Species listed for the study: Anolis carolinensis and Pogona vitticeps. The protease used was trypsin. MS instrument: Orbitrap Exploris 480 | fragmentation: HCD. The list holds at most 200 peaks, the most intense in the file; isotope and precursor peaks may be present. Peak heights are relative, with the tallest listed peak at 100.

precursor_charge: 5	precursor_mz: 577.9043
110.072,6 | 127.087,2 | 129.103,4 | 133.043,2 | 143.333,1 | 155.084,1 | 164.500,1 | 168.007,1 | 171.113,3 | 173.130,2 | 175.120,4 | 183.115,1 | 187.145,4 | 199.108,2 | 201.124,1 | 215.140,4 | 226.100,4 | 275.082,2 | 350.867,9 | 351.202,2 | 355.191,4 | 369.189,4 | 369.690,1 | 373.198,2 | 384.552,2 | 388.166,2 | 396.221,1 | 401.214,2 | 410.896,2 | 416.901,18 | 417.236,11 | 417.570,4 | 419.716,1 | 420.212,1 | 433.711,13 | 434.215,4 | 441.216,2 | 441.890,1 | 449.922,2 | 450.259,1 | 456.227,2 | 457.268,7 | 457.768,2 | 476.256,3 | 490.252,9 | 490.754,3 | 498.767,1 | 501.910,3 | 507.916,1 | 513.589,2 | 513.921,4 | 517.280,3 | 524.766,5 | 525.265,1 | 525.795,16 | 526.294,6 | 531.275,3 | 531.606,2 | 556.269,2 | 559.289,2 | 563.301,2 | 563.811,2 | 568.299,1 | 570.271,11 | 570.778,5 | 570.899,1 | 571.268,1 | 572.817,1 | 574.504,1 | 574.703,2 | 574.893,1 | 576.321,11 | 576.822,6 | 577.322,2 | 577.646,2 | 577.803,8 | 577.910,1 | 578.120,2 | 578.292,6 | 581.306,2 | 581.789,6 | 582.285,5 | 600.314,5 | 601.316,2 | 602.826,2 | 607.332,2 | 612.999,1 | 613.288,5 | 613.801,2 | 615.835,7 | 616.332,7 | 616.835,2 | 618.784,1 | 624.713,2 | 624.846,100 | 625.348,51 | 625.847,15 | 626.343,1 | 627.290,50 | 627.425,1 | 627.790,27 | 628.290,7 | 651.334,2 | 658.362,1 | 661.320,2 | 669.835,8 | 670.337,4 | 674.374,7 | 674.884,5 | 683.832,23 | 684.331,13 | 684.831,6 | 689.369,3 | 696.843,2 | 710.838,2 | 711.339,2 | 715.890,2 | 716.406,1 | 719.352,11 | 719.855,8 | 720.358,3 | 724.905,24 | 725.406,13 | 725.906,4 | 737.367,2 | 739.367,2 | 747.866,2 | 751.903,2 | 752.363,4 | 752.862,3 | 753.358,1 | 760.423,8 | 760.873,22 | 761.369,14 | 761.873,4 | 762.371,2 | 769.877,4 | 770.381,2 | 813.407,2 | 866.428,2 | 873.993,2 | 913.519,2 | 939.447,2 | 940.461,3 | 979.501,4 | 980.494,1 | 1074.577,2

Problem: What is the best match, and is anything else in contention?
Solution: RSIQDHEIC(cam)NLATVPTHGVVTRPER
Confidence: 0.99
Alternative assignments: n/a

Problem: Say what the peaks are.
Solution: [(110.072, "immonium H"), (133.043, "immonium C(cam)"), (171.113, "int PT-CO"), (173.130, "int SI-CO"), (175.120, "y1+"), (183.115, "int SI-H2O"), (199.108, "int PT"), (201.124, "int SI"), (275.082, "int C(cam)N"), (350.867, "y9+++"), (351.202, "y9+++ isotope"), (369.189, "b6++"), (369.690, "b6++ isotope"), (384.552, "y10+++"), (388.166, "int IC(cam)N"), (401.214, "y3+"), (416.901, "y11+++"), (417.236, "y11+++ isotope"), (417.570, "y11+++ 2nd isotope"), (433.711, "b7++"), (434.215, "b7++ isotope"), (449.922, "y12+++"), (450.259, "y12+++ isotope"), (456.227, "b11+++"), (457.268, "y8++"), (457.768, "y8++ isotope"), (490.252, "b8++"), (490.754, "b8++ isotope"), (513.589, "b13+++"), (513.921, "b13+++ isotope"), (517.280, "y9-NH3++"), (525.795, "y9++"), (526.294, "y9++ isotope"), (570.271, "b9++"), (570.778, "b9++ isotope"), (574.504, "p-NH3^5"), (574.703, "p-NH3^5 isotope"), (600.314, "b5+"), (601.316, "b5+ isotope"), (615.835, "y11-H2O++"), (616.332, "y11-H2O++ isotope"), (616.835, "y11-H2O++ 2nd isotope"), (618.784, "b10-NH3++"), (624.846, "y11++"), (625.348, "y11++ isotope"), (625.847, "y11++ 2nd isotope"), (626.343, "y11++ 3rd isotope"), (627.290, "b10++"), (627.790, "b10++ isotope"), (628.290, "b10++ 2nd isotope"), (658.362, "y5+"), (674.374, "y12++"), (683.832, "b11++"), (684.331, "b11++ isotope"), (684.831, "b11++ 2nd isotope"), (710.838, "b12-NH3++"), (711.339, "b12-NH3++ isotope"), (715.890, "y13-H2O++"), (719.352, "b12++"), (719.855, "b12++ isotope"), (720.358, "b12++ 2nd isotope"), (724.905, "y13++"), (725.406, "y13++ isotope"), (725.906, "y13++ 2nd isotope"), (737.367, "b6+"), (751.903, "y14-NH3++"), (760.423, "y14++"), (760.873, "b13-H2O++"), (761.369, "b13-H2O++ isotope"), (761.873, "b13-H2O++ 2nd isotope"), (762.371, "b13-H2O++ 3rd isotope"), (769.877, "b13++"), (770.381, "b13++ isotope"), (873.993, "y16++"), (913.519, "y8+"), (979.501, "b8+")]

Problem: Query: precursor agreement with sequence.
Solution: theoretical_mz=577.9018; error=+4.3 ppm.

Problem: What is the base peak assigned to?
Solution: At m/z 624.846: y11++, corresponding to the last 11 residues (PTHGVVTRPER), charge 2+.